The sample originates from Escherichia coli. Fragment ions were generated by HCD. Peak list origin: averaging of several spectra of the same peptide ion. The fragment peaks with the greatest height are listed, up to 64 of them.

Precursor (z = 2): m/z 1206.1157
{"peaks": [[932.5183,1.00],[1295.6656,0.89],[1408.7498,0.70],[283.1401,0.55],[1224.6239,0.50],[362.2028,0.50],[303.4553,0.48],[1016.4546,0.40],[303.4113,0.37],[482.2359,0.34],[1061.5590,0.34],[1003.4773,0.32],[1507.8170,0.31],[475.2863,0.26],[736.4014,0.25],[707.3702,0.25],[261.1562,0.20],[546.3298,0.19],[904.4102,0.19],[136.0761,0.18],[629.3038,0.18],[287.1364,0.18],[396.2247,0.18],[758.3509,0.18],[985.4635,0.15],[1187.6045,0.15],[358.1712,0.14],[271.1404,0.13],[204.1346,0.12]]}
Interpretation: TQGAAAFEGAVIAYEPVW(+3.99)AIGTGK
Confidence: confident
Modified residues: oxidation to kynurenine on W18 | Elemental formula: C110H167N27O34 | Bond coverage: 13 of 23 | Protein match: Triosephosphate isomerase (tpiA, P0A858) | Protein positions: 153-176 | Taxon: Escherichia coli
Interpreted peaks: immonium Y (136.0761), y2 (204.1346), int. GAAA (271.1404), b3 (287.1364), b4 (358.1712), y4 (362.2028), y5 (475.2863), b6-H2O (482.2359), y6 (546.3298), b7-H2O (629.3038), y7 (736.4014), b8-H2O (758.3509), b10 (904.4102), y9 (932.5183), b11-H2O (985.4635), b11 (1003.4773), y10 (1061.5590), b13 (1187.6045), y11 (1224.6239), y12 (1295.6656), y13 (1408.7498), y14 (1507.8170)